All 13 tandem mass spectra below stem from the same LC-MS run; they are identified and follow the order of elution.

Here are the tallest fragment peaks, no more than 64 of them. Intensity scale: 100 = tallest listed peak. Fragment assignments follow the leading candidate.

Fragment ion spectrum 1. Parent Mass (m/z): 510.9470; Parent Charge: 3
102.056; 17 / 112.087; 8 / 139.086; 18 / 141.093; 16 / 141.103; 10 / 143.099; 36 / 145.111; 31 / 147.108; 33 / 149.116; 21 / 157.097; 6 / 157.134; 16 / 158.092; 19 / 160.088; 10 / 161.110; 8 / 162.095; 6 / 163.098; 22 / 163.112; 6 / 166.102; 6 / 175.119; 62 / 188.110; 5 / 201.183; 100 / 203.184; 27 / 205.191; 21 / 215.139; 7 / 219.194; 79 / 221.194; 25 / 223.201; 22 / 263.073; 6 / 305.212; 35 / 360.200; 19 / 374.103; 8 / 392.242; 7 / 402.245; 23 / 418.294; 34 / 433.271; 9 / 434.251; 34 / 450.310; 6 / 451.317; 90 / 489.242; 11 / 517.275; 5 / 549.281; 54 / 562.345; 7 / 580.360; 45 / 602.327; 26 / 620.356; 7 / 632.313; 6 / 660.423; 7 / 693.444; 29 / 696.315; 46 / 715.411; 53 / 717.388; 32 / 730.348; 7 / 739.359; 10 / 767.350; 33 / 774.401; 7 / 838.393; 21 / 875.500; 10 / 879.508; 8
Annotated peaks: 102.056 [E immonium], 305.212 [whole tag], 434.251 [b1], 451.317 [y1], 549.281 [b2], 562.345 [y2-H2O], 580.360 [y2], 632.313 [b3-CH4SO], 693.444 [y3], 696.315 [b3], 739.359 [a4], 767.350 [b4], 838.393 [b5]
Rank 1: [iTRAQ8plex]-EDM[Oxidation]AALEK[iTRAQ8plex] (confidence 0.99)
Calculated monoisotopic mass: 1529.8221 Da; Observed mass: 1529.819 Da

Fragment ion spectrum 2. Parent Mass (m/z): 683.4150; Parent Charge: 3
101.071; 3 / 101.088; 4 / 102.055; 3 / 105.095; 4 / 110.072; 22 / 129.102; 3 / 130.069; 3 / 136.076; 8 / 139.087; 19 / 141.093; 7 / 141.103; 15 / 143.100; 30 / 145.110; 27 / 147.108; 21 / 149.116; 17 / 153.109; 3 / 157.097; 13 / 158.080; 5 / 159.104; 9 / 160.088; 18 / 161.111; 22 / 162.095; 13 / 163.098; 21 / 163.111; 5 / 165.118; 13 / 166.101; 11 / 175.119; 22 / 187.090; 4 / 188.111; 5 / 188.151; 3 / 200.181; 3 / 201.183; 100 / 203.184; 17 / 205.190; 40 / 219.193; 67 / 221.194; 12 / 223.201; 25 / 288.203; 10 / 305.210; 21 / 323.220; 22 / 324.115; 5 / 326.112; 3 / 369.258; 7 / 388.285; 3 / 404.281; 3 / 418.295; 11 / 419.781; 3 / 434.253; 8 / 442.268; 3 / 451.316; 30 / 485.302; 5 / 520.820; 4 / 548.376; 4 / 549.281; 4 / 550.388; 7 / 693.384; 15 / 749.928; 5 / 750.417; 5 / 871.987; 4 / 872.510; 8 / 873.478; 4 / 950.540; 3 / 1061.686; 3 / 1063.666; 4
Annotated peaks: 305.210 [whole tag], 369.258 [b1++], 419.781 [b2++], 451.316 [y1], 485.302 [b3++], 520.820 [b4++], 550.388 [y2], 693.384 [b8++], 749.928 [b9++]
Rank 1: [iTRAQ8plex]-K[iTRAQ8plex]TMASSGNLVK[iTRAQ8plex] (confidence 0.90)
Calculated monoisotopic mass: 2047.2228 Da; Observed mass: 2047.223 Da

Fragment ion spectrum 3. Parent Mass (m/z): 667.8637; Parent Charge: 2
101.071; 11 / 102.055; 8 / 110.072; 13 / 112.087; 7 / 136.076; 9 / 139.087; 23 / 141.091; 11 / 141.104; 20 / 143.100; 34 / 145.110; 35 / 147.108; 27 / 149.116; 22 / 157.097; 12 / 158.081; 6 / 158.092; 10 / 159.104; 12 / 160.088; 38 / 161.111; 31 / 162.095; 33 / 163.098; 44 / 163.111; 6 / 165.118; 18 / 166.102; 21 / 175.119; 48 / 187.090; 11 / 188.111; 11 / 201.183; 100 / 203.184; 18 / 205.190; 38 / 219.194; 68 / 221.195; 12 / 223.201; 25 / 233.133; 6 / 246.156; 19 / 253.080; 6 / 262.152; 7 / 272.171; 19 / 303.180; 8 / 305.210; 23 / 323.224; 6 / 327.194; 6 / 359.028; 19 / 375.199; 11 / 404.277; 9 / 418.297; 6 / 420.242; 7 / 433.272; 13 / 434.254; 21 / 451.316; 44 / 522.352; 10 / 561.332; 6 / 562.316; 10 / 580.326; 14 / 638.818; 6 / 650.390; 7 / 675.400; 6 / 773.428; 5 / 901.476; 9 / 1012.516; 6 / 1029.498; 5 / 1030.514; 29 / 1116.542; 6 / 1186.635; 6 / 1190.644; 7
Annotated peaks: 101.071 [Q immonium], 102.055 [E immonium], 112.087 [R-NH3 immonium], 158.092 [y1-NH3], 175.119 [y1], 246.156 [y2], 375.199 [y3], 434.254 [b1], 562.316 [b2], 675.400 [b3], 901.476 [y8]
Rank 1: [iTRAQ8plex]-EQILGDEAR (confidence 0.85) / something unlisted (confidence 0.15)
Calculated monoisotopic mass: 1333.7144 Da; Observed mass: 1333.713 Da

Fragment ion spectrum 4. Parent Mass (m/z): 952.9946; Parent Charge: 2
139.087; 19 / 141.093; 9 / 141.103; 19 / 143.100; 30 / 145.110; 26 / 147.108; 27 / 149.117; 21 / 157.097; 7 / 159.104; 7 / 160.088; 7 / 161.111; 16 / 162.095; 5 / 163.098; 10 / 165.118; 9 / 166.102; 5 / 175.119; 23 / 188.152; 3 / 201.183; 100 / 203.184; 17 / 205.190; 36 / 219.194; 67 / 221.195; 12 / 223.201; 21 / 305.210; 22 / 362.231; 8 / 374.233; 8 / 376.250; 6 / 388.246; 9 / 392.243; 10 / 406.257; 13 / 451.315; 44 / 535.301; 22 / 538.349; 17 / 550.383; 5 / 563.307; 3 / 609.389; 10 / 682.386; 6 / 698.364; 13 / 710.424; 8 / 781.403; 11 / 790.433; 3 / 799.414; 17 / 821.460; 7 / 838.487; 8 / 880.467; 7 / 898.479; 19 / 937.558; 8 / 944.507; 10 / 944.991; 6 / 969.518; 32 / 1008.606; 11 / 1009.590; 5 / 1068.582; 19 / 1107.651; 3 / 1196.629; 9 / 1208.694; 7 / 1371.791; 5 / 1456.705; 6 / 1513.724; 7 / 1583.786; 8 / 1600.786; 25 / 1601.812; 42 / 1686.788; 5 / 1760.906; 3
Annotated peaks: 175.119 [y1], 305.210 [whole tag], 392.243 [b1], 563.307 [b4], 790.433 [y7], 1456.705 [y13], 1513.724 [y14]
Rank 1: [iTRAQ8plex]-SGGGFYQNSQTVSIR (confidence 0.90)
Calculated monoisotopic mass: 1903.9695 Da; Observed mass: 1903.975 Da

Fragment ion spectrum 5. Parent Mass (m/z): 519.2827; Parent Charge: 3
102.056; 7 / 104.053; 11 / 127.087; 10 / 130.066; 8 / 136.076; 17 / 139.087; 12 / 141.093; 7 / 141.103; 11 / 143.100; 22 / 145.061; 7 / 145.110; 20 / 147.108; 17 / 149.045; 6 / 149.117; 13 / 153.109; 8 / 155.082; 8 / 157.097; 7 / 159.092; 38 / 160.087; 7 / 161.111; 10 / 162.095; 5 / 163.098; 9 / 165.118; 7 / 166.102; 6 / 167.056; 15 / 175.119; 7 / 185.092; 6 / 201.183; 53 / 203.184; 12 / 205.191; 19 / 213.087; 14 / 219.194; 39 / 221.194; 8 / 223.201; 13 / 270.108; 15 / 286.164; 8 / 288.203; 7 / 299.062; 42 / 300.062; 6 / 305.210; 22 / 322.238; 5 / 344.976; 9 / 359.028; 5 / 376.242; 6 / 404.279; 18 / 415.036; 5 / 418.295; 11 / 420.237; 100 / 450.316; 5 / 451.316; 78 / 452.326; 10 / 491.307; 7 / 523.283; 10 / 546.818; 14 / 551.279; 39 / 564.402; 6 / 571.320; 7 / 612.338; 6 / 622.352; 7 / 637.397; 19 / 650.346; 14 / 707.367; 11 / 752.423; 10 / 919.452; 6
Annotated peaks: 104.053 [M immonium], 159.092 [W immonium], 270.108 [int GPD], 305.210 [whole tag], 420.237 [b1], 451.316 [y1], 523.283 [a2], 551.279 [b2], 622.352 [a3], 637.397 [y2], 650.346 [b3], 707.367 [b4], 752.423 [y3], 919.452 [b6]
Rank 1: [iTRAQ8plex]-DMVGPDWK[iTRAQ8plex] (confidence 0.99)
Calculated monoisotopic mass: 1554.8326 Da; Observed mass: 1554.826 Da

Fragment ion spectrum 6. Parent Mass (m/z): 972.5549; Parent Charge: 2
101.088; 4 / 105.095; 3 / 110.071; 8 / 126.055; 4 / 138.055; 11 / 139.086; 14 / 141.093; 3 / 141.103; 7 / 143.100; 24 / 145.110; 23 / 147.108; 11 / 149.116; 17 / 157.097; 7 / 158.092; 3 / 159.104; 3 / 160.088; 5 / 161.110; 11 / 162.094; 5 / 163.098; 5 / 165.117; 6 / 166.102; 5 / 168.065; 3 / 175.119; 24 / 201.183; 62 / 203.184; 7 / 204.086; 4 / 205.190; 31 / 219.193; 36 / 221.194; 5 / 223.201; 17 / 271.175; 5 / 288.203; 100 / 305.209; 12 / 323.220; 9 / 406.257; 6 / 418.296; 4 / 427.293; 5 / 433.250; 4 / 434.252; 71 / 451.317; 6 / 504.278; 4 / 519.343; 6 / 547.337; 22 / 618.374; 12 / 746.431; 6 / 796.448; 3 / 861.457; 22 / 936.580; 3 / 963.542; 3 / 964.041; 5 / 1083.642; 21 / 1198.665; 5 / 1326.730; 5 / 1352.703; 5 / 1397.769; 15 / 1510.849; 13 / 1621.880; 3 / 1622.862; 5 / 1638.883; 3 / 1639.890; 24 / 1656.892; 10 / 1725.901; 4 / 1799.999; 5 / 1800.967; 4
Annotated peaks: 158.092 [y1-NH3], 175.119 [y1], 271.175 [y2-NH3], 288.203 [y2], 305.209 [whole tag], 406.257 [a1], 434.252 [b1], 504.278 [y4], 519.343 [a2], 547.337 [b2], 618.374 [b3], 746.431 [b4], 796.448 [int DFK[iTRAQ8plex]T], 861.457 [b5], 936.580 [y5], 963.542 [precursor-H2O++], 964.041 [precursor-NH3++], 1083.642 [y6], 1198.665 [y7], 1326.730 [y8], 1397.769 [y9], 1510.849 [y10], 1638.883 [b9-H2O], 1639.890 [b9-NH3], 1656.892 [b9]
Rank 1: [iTRAQ8plex]-EIAQDFK[iTRAQ8plex]TDLR (confidence 0.99)
Calculated monoisotopic mass: 1943.0937 Da; Observed mass: 1943.095 Da

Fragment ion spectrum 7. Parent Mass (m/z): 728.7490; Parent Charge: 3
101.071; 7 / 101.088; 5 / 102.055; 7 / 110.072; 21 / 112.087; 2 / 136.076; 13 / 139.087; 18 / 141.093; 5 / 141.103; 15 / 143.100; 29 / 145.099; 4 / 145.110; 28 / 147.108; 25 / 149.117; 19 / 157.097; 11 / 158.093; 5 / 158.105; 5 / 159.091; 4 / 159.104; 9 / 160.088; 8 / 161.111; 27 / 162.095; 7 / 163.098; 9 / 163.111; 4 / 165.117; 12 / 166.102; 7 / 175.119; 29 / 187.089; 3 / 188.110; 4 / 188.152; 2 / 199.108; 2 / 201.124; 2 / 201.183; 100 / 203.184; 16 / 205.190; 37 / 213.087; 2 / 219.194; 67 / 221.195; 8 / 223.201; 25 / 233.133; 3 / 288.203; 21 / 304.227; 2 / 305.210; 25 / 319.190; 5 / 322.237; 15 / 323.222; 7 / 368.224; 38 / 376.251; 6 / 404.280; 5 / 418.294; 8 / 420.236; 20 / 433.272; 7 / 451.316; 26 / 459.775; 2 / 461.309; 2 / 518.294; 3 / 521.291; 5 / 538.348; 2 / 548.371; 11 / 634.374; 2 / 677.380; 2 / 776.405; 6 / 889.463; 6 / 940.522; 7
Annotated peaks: 101.071 [Q immonium], 102.055 [E immonium], 112.087 [R-NH3 immonium], 158.093 [y1-NH3], 175.119 [y1], 288.203 [y2], 305.210 [whole tag], 420.236 [b1], 518.294 [y4], 521.291 [b2], 634.374 [b3], 889.463 [y7]
Rank 1: [iTRAQ8plex]-DTLTQK[iTRAQ8plex]LEETELR (confidence 0.90)
Calculated monoisotopic mass: 2183.2259 Da; Observed mass: 2183.225 Da

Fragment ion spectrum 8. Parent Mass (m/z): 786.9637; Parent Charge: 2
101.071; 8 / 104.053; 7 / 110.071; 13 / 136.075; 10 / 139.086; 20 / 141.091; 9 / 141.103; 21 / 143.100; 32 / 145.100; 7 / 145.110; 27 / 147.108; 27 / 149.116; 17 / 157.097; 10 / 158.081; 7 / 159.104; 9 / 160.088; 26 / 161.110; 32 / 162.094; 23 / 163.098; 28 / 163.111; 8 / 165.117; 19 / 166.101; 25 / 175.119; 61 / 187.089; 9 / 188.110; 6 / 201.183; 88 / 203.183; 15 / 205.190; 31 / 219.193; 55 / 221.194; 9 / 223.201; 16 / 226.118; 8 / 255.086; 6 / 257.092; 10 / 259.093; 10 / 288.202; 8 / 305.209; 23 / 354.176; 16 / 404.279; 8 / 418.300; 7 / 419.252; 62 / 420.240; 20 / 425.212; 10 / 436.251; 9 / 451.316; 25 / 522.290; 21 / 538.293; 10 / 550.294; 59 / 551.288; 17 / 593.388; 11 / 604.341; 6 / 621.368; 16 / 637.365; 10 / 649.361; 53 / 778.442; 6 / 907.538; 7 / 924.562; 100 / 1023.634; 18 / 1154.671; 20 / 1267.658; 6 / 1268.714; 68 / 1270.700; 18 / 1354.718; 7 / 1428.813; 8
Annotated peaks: 101.071 [Q immonium], 104.053 [M immonium], 175.119 [y1], 288.202 [y2], 305.209 [whole tag], 354.176 [int PQQ], 419.252 [b1], 425.212 [int PQQA], 538.293 [int PQQAL], 550.294 [b2], 621.368 [a3], 637.365 [int PQQALV], 649.361 [b3], 778.442 [precursor-NH3++], 907.538 [y8-NH3], 924.562 [y8], 1023.634 [y9], 1154.671 [y10]
Rank 1: [iTRAQ8plex]-NMVPQQALVIR (confidence 0.99)
Calculated monoisotopic mass: 1571.9124 Da; Observed mass: 1571.913 Da

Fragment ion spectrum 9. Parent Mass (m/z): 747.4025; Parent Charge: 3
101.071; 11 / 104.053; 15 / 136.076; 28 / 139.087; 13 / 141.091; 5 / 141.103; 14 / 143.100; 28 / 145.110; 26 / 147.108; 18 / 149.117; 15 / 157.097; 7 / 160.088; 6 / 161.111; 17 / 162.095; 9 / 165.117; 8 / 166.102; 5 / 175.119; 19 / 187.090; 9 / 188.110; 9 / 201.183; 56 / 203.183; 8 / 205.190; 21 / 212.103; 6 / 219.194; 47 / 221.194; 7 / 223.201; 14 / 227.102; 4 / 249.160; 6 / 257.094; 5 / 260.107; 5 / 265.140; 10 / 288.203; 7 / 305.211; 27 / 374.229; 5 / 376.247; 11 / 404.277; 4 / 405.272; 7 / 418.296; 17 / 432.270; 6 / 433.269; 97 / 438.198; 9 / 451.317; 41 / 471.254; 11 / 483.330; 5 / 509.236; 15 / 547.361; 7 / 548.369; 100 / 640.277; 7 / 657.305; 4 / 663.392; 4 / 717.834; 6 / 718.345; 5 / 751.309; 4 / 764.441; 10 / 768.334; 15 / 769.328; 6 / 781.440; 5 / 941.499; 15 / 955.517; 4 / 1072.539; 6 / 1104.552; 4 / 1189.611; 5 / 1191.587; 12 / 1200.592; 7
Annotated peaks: 101.071 [Q immonium], 104.053 [M immonium], 136.076 [Y immonium], 305.211 [whole tag], 405.272 [a1], 433.269 [b1], 438.198 [int PPEN], 451.317 [y1], 509.236 [int PPENA], 548.369 [y2], 640.277 [int PPENAM], 663.392 [y3], 764.441 [y4], 941.499 [b6], 1072.539 [b7], 1200.592 [b8]
Rank 1: [iTRAQ8plex]-QPPENAMQYLTDPK[iTRAQ8plex] (confidence 0.99)
Calculated monoisotopic mass: 2239.1768 Da; Observed mass: 2239.186 Da

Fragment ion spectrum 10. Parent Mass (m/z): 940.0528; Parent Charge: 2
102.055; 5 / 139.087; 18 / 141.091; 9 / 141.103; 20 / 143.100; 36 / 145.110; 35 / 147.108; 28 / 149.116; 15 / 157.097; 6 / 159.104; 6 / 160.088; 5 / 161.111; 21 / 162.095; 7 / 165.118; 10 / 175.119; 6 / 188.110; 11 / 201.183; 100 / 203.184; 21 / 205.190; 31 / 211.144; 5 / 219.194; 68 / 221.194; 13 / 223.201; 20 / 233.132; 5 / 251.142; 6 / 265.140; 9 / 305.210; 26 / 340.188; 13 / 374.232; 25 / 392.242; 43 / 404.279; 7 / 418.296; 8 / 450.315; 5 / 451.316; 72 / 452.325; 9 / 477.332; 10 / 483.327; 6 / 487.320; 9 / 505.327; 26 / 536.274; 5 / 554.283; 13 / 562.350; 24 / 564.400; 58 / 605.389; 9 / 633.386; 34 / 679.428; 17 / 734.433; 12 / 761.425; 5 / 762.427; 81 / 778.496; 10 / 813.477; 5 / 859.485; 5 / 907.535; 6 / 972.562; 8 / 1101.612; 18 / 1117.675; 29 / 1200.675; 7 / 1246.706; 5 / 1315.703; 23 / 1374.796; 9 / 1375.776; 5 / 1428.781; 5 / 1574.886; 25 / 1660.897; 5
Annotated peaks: 102.055 [E immonium], 211.144 [int PL], 305.210 [whole tag], 340.188 [int EPL], 392.242 [b1], 451.316 [y1], 477.332 [a2], 487.320 [b2-H2O], 505.327 [b2], 554.283 [int PLEVD], 562.350 [b3], 564.400 [y2], 605.389 [a4], 633.386 [b4], 679.428 [y3], 734.433 [a5], 762.427 [b5], 778.496 [y4], 859.485 [b6], 907.535 [y5], 972.562 [b7], 1101.612 [b8], 1117.675 [y7], 1200.675 [b9], 1246.706 [y8], 1315.703 [b10], 1428.781 [b11]
Rank 1: [iTRAQ8plex]-SLGAEPLEVDIK[iTRAQ8plex] (confidence 0.99)
Calculated monoisotopic mass: 1878.0924 Da; Observed mass: 1878.091 Da

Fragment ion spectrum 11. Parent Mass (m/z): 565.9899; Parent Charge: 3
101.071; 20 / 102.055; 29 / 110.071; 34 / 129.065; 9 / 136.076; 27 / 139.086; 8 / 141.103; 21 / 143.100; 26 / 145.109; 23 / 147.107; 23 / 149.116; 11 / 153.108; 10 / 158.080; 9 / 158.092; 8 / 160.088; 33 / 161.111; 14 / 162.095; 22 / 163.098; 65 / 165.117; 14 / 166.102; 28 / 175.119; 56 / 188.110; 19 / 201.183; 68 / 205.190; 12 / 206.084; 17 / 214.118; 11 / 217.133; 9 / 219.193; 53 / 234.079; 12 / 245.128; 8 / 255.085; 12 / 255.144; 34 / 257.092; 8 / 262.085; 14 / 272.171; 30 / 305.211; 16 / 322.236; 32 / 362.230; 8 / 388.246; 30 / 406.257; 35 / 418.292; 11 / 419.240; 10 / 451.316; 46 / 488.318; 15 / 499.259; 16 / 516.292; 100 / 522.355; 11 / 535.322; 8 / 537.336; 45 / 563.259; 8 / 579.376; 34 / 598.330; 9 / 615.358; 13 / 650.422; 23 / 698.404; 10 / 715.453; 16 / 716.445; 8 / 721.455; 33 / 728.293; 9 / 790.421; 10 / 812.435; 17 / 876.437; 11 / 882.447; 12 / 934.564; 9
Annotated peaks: 136.076 [Y immonium], 158.092 [y1-NH3], 175.119 [y1], 305.211 [whole tag], 406.257 [b1], 488.318 [y4], 715.453 [y6], 882.447 [b5]
Rank 1: [iTRAQ8plex]-TPYTDVNLVTIR (confidence 0.90)
Calculated monoisotopic mass: 1694.9510 Da; Observed mass: 1694.948 Da

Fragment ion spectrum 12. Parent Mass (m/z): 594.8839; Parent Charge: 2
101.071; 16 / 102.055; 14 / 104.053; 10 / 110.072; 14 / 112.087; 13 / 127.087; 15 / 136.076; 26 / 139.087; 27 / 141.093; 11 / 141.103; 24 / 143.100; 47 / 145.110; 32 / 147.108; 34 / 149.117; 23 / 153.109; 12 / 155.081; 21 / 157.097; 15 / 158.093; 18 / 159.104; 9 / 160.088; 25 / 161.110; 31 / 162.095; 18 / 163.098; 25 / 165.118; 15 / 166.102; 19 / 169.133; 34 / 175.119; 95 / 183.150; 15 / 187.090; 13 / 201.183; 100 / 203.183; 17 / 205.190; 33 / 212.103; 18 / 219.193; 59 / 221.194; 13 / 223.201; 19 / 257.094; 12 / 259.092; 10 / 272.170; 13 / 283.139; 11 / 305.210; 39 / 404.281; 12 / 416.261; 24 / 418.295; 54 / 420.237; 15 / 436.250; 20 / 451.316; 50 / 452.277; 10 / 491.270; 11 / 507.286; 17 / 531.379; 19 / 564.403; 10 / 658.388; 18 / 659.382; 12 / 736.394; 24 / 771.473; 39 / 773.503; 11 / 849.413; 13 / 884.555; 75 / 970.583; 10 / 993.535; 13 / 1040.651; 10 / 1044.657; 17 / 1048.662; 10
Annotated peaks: 102.055 [E immonium], 112.087 [R-NH3 immonium], 158.093 [y1-NH3], 175.119 [y1], 305.210 [whole tag], 416.261 [y4], 418.295 [b1], 531.379 [b2], 658.388 [y6], 771.473 [y7], 773.503 [b4]
Rank 1: [iTRAQ8plex]-LLLEAAVR (confidence 0.99)
Calculated monoisotopic mass: 1187.7545 Da; Observed mass: 1187.753 Da

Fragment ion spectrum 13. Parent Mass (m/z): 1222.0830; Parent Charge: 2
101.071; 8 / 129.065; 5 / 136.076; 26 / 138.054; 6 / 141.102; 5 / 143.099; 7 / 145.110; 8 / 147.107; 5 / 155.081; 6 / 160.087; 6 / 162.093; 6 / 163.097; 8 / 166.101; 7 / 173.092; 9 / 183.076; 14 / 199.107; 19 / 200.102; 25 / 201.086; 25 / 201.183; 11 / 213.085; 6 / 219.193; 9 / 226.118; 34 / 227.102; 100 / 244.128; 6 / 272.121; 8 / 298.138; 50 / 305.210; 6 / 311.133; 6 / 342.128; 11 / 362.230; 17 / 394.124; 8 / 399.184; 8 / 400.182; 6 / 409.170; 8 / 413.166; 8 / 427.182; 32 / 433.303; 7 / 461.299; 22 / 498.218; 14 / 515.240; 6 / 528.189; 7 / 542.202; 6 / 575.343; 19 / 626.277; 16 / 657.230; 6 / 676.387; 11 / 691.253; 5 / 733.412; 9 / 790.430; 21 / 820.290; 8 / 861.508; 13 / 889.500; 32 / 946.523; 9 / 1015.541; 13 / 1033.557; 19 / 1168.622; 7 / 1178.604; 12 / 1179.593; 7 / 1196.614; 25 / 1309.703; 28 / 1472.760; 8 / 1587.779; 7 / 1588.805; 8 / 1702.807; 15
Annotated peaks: 101.071 [Q immonium], 136.076 [Y immonium], 173.092 [int EA-CO], 183.076 [int EA-H2O], 200.102 [int AQ], 201.086 [int EA], 213.085 [int DP], 226.118 [y2-H2O], 227.102 [y2-NH3], 244.128 [y2], 272.121 [int AEA], 298.138 [y3-NH3], 305.210 [whole tag], 342.128 [int DPE], 362.230 [b1], 394.124 [int YDD], 400.182 [int AEAQ], 413.166 [int DPEA], 427.182 [y4-NH3], 433.303 [a2], 461.299 [b2], 498.218 [y5-NH3], 515.240 [y5], 575.343 [b3], 626.277 [y6-H2O], 676.387 [b4], 733.412 [b5], 790.430 [b6], 861.508 [a7], 889.500 [b7], 946.523 [b8], 1015.541 [b9-H2O], 1033.557 [b9], 1168.622 [a10], 1178.604 [b10-H2O], 1179.593 [b10-NH3], 1196.614 [b10], 1309.703 [b11], 1472.760 [b12], 1587.779 [b13], 1702.807 [b14]
Rank 1: [iTRAQ8plex]-GVNTGGVGSYIYDDPEAEAQP (confidence 0.99)
Calculated monoisotopic mass: 2442.1494 Da; Observed mass: 2442.151 Da

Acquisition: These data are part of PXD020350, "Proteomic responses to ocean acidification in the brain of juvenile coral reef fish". Sample organism: Acanthochromis polyacanthus. The sample: material: whole brain; time: juvenile, 5 weeks old; extract: protein, tryptic peptides, SCX fractionated; mixed channels: control and elevated CO2 (short-term, long-term, inter-generational) for sensitive and tolerant parental phenotypes. The peptides come from proteins digested with trypsin. The experiment used Q Exactive HF as its mass spectrometer.